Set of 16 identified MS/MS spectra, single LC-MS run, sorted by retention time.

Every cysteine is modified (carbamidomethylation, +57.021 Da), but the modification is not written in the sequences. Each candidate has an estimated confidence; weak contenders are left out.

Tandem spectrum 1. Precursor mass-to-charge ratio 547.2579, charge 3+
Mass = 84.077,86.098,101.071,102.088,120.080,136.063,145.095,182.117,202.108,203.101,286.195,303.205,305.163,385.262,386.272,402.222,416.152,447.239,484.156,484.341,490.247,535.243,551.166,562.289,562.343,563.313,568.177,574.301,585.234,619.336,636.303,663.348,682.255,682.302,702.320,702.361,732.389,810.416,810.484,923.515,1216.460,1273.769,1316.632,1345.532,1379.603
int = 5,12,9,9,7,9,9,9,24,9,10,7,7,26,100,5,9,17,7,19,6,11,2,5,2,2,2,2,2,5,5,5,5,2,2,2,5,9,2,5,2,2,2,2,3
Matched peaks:
86.10  Imm-L/I
120.08  Imm-F
145.10  a2
286.20  y2-NH3
303.21  y2
562.29  y5
619.34  y11(2+)
663.35  y6
810.42  y7
923.52  y8
Interpretation: TADDNAELFTGSDRK (strong)
Modified residues: none
Share of listed intensity explained: 18%
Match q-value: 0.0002
Observed mass: 1638.752 Da

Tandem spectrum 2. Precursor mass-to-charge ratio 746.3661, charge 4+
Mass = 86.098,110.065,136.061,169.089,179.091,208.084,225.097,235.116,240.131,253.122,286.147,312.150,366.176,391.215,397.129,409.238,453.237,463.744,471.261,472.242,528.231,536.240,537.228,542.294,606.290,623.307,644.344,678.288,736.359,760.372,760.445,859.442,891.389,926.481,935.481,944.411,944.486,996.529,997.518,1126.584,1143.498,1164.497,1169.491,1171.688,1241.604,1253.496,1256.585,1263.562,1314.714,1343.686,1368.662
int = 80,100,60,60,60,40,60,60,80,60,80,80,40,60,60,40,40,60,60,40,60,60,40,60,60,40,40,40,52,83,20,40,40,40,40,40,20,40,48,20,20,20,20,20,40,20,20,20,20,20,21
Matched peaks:
86.10  Imm-L/I
179.09  y4-NH3(2+)
240.13  int APA
286.15  y3-NH3
391.22  b4-H2O
463.74  b9-H2O(2+)
471.26  y5
536.24  int PHSVD
542.29  y6
760.37  y8
859.44  y9
926.48  b9-H2O
944.49  b9
996.53  y10
997.52  y10 iso1
1126.58  b11-H2O
1241.60  b12
1256.59  b24(2+)
1368.66  y13
Interpretation: ALSHPHSVDSLPTSANQEDHVSMAPAAGR (strong)
Modified residues: none
Share of listed intensity explained: 41%
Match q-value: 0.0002
Observed mass: 2981.435 Da

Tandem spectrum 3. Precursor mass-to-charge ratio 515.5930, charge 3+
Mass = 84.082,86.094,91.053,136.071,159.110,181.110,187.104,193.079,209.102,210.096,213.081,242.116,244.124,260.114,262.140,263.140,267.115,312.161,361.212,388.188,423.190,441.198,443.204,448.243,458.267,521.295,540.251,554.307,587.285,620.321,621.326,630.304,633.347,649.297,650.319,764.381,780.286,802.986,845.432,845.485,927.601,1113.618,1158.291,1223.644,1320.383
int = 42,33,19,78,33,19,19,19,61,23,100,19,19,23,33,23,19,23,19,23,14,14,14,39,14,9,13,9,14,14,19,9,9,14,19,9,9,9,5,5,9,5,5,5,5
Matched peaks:
84.08  Imm-K-NH3
86.09  Imm-L/I
181.11  y3(2+)
209.10  b2
244.12  y2-H2O
262.14  y2
312.16  int PDV
361.21  y3
423.19  int YTAS
441.20  int PDVE
448.24  y4
540.25  b10-H2O(2+)
620.32  y6
649.30  b6
Interpretation: AHPDVELYTASVDK (strong)
Modified residues: none
Share of listed intensity explained: 38%
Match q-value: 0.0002
Observed mass: 1543.757 Da

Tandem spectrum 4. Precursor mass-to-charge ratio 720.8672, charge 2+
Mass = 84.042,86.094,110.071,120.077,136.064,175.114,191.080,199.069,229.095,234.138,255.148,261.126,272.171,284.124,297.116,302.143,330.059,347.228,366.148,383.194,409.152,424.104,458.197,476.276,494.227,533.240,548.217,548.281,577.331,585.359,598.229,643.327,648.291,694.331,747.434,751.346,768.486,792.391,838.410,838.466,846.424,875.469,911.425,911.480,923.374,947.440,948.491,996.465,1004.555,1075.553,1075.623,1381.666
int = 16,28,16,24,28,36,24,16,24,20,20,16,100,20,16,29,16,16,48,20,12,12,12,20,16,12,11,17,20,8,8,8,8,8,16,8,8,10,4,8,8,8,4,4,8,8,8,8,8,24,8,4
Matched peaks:
84.04  Imm-E-H2O
86.09  Imm-L/I
191.08  a2
234.14  y2
347.23  y3
366.15  b3
476.28  y4
548.22  b5-H2O
577.33  y5
747.43  y7
875.47  y8
947.44  b9-H2O
1004.56  y9
1075.55  y10
Interpretation: M[Oxidation]AFAEQGITELSK (very strong)
Modified residues: oxidation on M1
Share of listed intensity explained: 31%
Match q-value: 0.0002
Observed mass: 1439.720 Da

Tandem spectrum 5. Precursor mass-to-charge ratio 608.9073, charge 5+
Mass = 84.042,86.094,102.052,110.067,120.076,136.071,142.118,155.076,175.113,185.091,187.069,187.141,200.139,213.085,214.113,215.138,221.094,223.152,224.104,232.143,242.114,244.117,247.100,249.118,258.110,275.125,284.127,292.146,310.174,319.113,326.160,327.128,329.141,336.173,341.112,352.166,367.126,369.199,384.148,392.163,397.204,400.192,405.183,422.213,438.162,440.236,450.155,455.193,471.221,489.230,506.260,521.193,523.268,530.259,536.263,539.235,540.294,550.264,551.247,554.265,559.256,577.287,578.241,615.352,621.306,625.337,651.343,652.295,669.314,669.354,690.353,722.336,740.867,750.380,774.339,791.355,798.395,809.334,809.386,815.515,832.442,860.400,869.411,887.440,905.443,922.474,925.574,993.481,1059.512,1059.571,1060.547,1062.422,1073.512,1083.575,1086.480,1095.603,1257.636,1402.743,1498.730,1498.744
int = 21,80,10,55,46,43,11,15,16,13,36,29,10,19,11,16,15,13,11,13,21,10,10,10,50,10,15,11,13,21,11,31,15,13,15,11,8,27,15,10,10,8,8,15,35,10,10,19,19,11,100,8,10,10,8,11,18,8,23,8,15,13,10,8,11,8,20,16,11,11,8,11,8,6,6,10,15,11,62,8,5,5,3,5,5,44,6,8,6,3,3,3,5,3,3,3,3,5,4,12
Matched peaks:
84.04  Imm-E-H2O
86.09  Imm-L/I
102.05  Imm-E
175.11  y1
187.14  a2
215.14  b2
224.10  int PGS-H2O
232.14  y2
242.11  int PGS
258.11  int AGE
327.13  int PDN
329.14  int AGEA
336.17  int PTH
352.17  y3-NH3
369.20  y3
384.15  int PDNG
405.18  y7(2+)
455.19  int PDNGA
489.23  y4-NH3
506.26  y4
523.27  b5-H2O
530.26  y9(2+)
621.31  y5
652.30  b7-NH3
669.31  b7
722.34  y6
740.87  y14-H2O(2+)
791.36  y7-H2O
809.39  y7
905.44  y8-NH3
922.47  y8
1059.51  y9
1083.58  b11-H2O
1257.64  y11
1498.73  y14
Interpretation: ITPDNGALTFAGEAALPGSPTHISTDHHGR (strong)
Modified residues: none
Share of listed intensity explained: 47%
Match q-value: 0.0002
Observed mass: 3039.500 Da

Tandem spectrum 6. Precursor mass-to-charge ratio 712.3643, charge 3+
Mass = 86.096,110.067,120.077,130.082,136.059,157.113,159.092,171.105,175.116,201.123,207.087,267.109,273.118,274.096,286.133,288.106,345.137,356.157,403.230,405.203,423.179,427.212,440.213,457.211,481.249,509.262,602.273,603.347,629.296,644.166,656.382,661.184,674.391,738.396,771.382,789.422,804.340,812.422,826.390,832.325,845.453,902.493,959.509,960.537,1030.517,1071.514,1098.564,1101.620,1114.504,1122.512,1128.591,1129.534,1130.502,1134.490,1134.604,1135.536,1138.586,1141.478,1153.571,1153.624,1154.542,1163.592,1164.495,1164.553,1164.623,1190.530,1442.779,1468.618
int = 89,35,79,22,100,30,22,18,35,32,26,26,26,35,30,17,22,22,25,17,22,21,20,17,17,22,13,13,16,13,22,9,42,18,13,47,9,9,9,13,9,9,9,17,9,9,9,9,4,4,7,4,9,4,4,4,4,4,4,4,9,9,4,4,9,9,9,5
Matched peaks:
86.10  Imm-L/I
175.12  y1
201.12  b2
273.12  y2-NH3
345.14  int SGEA
403.23  y3
440.21  b5-H2O
603.35  y5
656.38  y6-H2O
674.39  y6
738.40  b8-H2O
771.38  y7-H2O
789.42  y7
826.39  b9-NH3
902.49  y8
959.51  y9
1163.59  y11
Interpretation: LSGEALQGSEGFGIDASILDR (strong)
Modified residues: none
Share of listed intensity explained: 35%
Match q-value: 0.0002
Observed mass: 2134.071 Da

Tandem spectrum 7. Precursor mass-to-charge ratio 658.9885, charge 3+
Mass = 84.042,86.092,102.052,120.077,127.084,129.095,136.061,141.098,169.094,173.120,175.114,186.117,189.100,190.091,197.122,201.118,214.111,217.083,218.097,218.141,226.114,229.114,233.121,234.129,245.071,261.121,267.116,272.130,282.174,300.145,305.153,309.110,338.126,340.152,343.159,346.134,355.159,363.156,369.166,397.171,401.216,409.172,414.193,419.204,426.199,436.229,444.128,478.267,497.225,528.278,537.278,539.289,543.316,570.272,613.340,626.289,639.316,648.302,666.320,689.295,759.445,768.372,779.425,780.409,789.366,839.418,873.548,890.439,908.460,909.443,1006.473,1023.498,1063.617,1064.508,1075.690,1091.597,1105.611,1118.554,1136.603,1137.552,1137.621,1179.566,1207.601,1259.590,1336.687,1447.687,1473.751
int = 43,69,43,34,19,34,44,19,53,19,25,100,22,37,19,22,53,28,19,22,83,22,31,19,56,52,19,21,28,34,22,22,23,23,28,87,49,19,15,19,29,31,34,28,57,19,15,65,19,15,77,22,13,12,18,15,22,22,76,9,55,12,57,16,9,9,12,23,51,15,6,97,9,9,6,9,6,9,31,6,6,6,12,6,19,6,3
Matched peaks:
175.11  y1
186.12  a2
214.11  b2
305.15  y2-NH3
343.16  b3
355.16  int PQE
397.17  b4-NH3
414.19  b4
419.20  y3-NH3
426.20  int EAPQ
436.23  y3
537.28  y4
539.29  int PQEAI
639.32  b6
648.30  y5-H2O
666.32  y5
768.37  b7
779.43  y6
839.42  b8
890.44  y7-H2O
908.46  y7
1006.47  y8-NH3
1023.50  y8
1118.55  y9-H2O
1136.60  y9
1137.62  y9 iso1
1179.57  b11-NH3
1207.60  y10
1336.69  y11
1447.69  y12-NH3
Interpretation: NVEAPQEAIDELETNFR (very strong)
Modified residues: none
Share of listed intensity explained: 40%
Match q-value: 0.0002
Observed mass: 1973.944 Da

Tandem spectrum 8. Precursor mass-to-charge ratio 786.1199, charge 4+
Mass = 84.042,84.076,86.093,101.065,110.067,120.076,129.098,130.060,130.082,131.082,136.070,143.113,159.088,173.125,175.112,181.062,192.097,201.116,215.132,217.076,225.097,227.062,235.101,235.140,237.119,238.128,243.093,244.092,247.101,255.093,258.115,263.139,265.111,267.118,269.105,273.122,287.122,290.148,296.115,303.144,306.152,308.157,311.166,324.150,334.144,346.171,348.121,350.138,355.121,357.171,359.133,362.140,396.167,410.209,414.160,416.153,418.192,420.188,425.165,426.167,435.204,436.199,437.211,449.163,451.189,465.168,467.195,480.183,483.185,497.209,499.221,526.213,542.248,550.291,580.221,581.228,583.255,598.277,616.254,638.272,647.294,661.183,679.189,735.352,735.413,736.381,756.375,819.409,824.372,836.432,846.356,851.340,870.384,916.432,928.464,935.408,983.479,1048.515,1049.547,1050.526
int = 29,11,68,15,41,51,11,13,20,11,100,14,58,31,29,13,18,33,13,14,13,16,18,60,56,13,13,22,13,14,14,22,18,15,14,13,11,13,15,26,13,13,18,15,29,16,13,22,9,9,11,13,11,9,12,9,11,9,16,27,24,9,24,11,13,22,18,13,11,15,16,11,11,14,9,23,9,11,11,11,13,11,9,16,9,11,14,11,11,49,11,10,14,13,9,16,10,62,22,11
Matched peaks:
84.04  Imm-E-H2O
86.09  Imm-L/I
136.07  a1
159.09  Imm-W
175.11  y1
235.14  a2
263.14  b2
273.12  y2-NH3
290.15  y2
346.17  b3-H2O
410.21  y7-NH3(2+)
420.19  y3-NH3
437.21  y3
550.29  y4
598.28  b5
735.35  y6
819.41  y7-NH3
836.43  y7
870.38  y14(2+)
1048.52  y9
Interpretation: YVTYADFWIQDQEYRDPDTGQLFDR (strong)
Modified residues: none
Share of listed intensity explained: 33%
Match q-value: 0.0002
Observed mass: 3140.450 Da

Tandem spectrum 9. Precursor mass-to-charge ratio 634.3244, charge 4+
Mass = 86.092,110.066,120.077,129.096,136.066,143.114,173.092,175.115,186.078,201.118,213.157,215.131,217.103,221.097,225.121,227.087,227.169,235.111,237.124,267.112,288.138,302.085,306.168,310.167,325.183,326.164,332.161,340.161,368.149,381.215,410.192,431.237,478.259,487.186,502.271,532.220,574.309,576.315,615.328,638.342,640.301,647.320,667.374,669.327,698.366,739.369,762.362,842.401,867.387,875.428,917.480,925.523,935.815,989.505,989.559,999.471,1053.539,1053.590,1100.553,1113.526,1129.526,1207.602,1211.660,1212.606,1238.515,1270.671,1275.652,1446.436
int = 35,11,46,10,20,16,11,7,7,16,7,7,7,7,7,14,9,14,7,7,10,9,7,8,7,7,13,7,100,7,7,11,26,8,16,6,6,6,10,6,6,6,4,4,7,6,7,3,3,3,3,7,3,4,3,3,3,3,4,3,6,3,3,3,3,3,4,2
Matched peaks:
143.11  a2
310.17  y2
381.22  y3
478.26  y4
615.33  y5
638.34  b7-H2O
698.37  y6-CH4SO
762.36  y6
875.43  y7
989.51  y8
999.47  b10
1053.54  y9-CH4SO
1100.55  y9-NH3
1275.65  y11
Interpretation: GLLTAAELDDIFSAQNLM[Oxidation]HPAYK (strong)
Modified residues: oxidation on M18
Share of listed intensity explained: 16%
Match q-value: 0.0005
Observed mass: 2533.268 Da

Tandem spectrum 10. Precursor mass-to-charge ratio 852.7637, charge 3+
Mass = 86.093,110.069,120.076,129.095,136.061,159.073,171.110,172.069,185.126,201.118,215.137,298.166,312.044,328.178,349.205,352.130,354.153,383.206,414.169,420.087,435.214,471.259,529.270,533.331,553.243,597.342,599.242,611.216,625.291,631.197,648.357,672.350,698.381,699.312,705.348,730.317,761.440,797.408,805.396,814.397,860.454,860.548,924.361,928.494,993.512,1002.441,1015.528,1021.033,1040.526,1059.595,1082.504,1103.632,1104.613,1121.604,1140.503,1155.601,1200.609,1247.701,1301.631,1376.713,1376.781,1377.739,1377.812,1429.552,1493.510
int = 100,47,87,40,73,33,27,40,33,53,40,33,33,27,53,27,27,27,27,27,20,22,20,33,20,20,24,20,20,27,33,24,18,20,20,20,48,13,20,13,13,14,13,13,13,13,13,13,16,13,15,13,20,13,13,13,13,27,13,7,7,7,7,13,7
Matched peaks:
185.13  b2
349.21  y3
471.26  b6
533.33  y5
648.36  y6
761.44  y7
1015.53  b11-H2O
1103.63  y10
1376.71  y13
1377.74  y13 iso1
Interpretation: ALTGAGLSCTTFESGNEVLDALTTK (strong)
Modified residues: only the fixed ones
Share of listed intensity explained: 16%
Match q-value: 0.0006
Observed mass: 2555.269 Da

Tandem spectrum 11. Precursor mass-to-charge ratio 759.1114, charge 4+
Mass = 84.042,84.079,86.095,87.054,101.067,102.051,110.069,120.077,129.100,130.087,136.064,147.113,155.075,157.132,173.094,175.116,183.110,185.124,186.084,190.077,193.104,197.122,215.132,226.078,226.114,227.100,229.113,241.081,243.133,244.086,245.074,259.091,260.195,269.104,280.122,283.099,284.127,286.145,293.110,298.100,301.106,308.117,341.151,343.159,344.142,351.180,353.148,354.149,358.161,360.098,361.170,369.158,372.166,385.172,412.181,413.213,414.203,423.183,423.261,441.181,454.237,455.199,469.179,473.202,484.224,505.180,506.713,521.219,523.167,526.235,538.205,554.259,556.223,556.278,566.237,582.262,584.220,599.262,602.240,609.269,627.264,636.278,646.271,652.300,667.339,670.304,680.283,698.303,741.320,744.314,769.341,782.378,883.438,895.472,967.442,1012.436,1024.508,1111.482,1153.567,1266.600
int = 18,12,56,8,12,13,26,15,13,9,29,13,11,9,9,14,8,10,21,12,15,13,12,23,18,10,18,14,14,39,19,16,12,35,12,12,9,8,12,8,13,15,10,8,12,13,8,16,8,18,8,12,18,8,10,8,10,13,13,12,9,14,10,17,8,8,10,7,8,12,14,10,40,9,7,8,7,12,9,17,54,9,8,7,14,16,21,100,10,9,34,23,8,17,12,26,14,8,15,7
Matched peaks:
84.08  Imm-K-NH3
86.10  Imm-L/I
87.05  Imm-N
110.07  Imm-H
129.10  y1-H2O
130.09  y1-NH3
147.11  y1
173.09  int TA
241.08  int EE-H2O
243.13  int LE
245.07  int DE
259.09  int EE
260.20  y2
269.10  b2
286.15  int IDG
293.11  int EY
343.16  int NEV
344.14  int LDD
358.16  int ELD
385.17  b8(2+)
414.20  int ANEV
423.18  b4-H2O
423.26  y3
441.18  b4
506.71  b10(2+)
523.17  int DDEY
538.21  b5-H2O
556.22  b5
599.26  a6
609.27  b6-H2O
627.26  b6
667.34  y5
670.30  b13(2+)
680.28  b7-H2O
698.30  b7
769.34  b8
782.38  y6
895.47  y7
1012.44  b10
1024.51  y8
1111.48  b11
1153.57  y9
1266.60  y10
Interpretation: HMTADAAANEVIDGQATALEELDDEYLK (very strong)
Modified residues: none
Share of listed intensity explained: 53%
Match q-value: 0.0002
Observed mass: 3032.416 Da

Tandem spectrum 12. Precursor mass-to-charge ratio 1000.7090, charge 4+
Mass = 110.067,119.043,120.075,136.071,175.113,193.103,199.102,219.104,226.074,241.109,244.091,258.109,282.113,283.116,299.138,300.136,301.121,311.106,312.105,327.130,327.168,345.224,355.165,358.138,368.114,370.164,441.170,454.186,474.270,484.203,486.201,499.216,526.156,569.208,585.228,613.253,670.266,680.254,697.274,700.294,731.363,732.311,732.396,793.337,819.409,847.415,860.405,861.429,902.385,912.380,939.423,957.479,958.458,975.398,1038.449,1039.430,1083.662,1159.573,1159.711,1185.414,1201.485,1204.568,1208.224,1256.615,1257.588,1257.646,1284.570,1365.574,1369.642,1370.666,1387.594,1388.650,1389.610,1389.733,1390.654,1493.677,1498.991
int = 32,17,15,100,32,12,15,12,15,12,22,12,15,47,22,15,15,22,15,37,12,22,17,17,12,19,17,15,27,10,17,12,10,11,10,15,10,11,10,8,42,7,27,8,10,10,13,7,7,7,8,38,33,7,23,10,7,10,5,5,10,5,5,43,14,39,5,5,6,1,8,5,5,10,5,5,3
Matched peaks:
175.11  y1
258.11  int GEA
283.12  a2
300.14  int MPA
311.11  b2
345.22  y3
355.17  int PEGA
358.14  int NEN
368.11  b3
474.27  y4
484.20  int PEGAE
613.25  int PEGAEE
731.36  y7
860.41  y8
939.42  y9-H2O
957.48  y9
1038.45  b9
1159.57  y11
1201.49  b10
1256.62  y12
1369.64  y13-H2O
1370.67  y13-H2O iso1
1387.59  y13
Interpretation: M[Oxidation]YGEAQENVYYYITTLNENYHMPAMPEGAEEGIR (strong)
Modified residues: oxidation on M1
Share of listed intensity explained: 37%
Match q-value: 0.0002
Observed mass: 3998.807 Da

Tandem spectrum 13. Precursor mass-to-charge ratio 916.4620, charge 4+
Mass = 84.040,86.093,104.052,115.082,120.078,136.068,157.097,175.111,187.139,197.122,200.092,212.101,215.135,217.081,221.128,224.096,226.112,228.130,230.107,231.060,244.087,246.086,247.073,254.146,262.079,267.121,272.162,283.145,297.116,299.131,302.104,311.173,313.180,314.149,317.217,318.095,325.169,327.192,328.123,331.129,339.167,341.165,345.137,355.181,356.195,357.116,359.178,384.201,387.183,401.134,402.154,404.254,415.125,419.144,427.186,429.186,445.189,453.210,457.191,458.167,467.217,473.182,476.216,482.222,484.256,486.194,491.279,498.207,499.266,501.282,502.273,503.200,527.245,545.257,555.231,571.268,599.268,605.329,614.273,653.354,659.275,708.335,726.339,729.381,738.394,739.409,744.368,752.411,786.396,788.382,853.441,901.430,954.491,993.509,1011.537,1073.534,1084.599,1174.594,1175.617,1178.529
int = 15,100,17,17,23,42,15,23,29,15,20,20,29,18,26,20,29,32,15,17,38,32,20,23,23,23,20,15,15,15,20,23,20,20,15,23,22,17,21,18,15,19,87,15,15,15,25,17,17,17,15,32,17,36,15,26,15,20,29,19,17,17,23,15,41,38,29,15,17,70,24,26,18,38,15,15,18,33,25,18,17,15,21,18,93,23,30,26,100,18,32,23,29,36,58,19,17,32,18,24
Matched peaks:
86.09  a1
104.05  Imm-M
120.08  Imm-F
187.14  a2
197.12  b2-H2O
215.14  b2
314.15  int NAQ
317.22  y3
318.10  int SDD
331.13  int TDN
345.14  int TQD
356.20  int QIN
404.25  y4
419.14  int TSDD
491.28  y5
527.25  b5-H2O
545.26  b5
599.27  b6-NH3
605.33  y6
726.34  b7-H2O
744.37  b7
752.41  y7
853.44  y8
954.49  y9
993.51  y10-H2O
1011.54  y10
1084.60  b10
1174.59  y11
Interpretation: ITTDNAQINLVTQDVTSDDMVTLYGTTFNSSGLK (strong)
Modified residues: none
Share of listed intensity explained: 34%
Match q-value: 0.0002
Observed mass: 3661.819 Da

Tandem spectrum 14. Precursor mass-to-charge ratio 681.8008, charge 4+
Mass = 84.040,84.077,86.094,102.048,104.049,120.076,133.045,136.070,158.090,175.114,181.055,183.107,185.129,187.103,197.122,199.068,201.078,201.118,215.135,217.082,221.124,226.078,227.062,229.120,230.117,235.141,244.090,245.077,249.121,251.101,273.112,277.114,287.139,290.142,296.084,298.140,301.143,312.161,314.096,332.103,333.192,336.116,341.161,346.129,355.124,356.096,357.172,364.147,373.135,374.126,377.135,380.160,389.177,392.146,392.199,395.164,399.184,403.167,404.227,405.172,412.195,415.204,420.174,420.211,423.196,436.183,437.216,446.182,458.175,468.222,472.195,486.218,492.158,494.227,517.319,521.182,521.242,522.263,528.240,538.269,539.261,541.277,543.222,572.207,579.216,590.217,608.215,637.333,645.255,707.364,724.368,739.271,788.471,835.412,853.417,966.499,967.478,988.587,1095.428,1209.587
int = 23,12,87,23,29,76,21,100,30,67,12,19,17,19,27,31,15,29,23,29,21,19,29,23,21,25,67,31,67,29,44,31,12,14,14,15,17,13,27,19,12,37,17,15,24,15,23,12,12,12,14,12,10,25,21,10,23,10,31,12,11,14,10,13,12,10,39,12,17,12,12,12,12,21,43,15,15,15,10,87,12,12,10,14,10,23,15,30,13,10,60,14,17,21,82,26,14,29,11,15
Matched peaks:
86.09  Imm-L/I
120.08  a1
158.09  y1-NH3
175.11  y1
249.12  a2
273.11  y2-NH3
277.11  b2
290.14  y2
336.12  int GDY
355.12  int EDQ-H2O
364.15  a3
373.14  int EDQ
374.13  b3-H2O
392.15  b3
420.17  y3-NH3
437.22  y3
486.22  int EDQI
521.18  b4
521.24  y4-NH3
538.27  y4
539.26  y9-NH3(2+)
590.22  b5-H2O
608.22  b5
637.33  y5
724.37  y6
739.27  b6
835.41  y7-H2O
853.42  y7
966.50  y8
1209.59  y10
Interpretation: FEDESMNVGDYVEDQIESVTFDR (very strong)
Modified residues: none
Share of listed intensity explained: 42%
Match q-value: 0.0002
Observed mass: 2723.174 Da
Looks chimeric with: NEICSFNDDIQGTAAVTVGTLIAASR (4+, m/z 681.59): b2 244.09, y3 333.19, b3 357.17, y4 404.23, y5 517.32, y8 788.47, y10 988.59

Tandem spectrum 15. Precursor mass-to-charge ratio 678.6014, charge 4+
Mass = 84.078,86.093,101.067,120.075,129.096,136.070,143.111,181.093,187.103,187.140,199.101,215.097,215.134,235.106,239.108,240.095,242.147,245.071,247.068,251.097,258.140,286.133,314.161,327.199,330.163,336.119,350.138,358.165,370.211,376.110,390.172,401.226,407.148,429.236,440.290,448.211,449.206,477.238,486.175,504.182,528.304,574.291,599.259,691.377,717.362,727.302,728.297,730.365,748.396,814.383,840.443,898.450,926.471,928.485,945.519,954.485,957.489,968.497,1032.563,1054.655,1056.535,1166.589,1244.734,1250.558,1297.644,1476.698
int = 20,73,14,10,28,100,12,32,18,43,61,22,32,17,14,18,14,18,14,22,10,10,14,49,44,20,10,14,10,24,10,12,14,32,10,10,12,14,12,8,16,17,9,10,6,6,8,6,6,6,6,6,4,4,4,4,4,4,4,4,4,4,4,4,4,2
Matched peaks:
215.13  b4(2+)
429.24  b4
528.30  b5
574.29  b10(2+)
691.38  b12(2+)
717.36  y6
730.37  y12-H2O(2+)
954.49  y16(2+)
1032.56  b9
1297.64  y22-H2O(2+)
Interpretation: VNSKVIYVEDSFAKEWVENAIDR (strong)
Modified residues: none
Share of listed intensity explained: 12%
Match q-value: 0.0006
Observed mass: 2710.376 Da

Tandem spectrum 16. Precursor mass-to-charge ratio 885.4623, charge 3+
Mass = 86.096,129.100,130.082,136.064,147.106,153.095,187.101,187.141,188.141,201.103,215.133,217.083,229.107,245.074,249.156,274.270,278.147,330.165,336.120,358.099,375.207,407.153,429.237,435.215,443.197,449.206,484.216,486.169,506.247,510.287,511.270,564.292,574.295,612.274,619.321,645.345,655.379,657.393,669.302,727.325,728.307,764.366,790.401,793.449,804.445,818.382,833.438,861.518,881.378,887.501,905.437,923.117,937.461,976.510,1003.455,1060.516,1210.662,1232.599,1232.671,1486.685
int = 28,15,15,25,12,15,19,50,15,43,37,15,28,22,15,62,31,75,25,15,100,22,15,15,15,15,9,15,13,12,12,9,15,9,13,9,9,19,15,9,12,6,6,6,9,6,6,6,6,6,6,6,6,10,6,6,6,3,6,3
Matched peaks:
86.10  Imm-L/I
129.10  y1-H2O
130.08  y1-NH3
187.14  a2
188.14  a2 iso1
215.13  b2
278.15  y2
330.17  b3
336.12  int GDY
375.21  y3
407.15  int GDYA
429.24  b4
449.21  int YIGD
510.29  b5-H2O
804.45  b7
976.51  b9
1232.60  y10
Interpretation: TLDVVYIGDYAVIQQMDELIPMK (strong)
Modified residues: none
Share of listed intensity explained: 46%
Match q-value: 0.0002
Observed mass: 2653.365 Da

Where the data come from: Phosphoproteomic-style LC-MS/MS runs of what is probably Klebsiella pneumoniae, with peptides enriched by hydroxy acid-modified metal oxide chromatography (HAMMOC). Runs include enriched samples, a precipitate fraction and a magA-labelled sample set, each in duplicate. Peptides were produced with trypsin as the protease.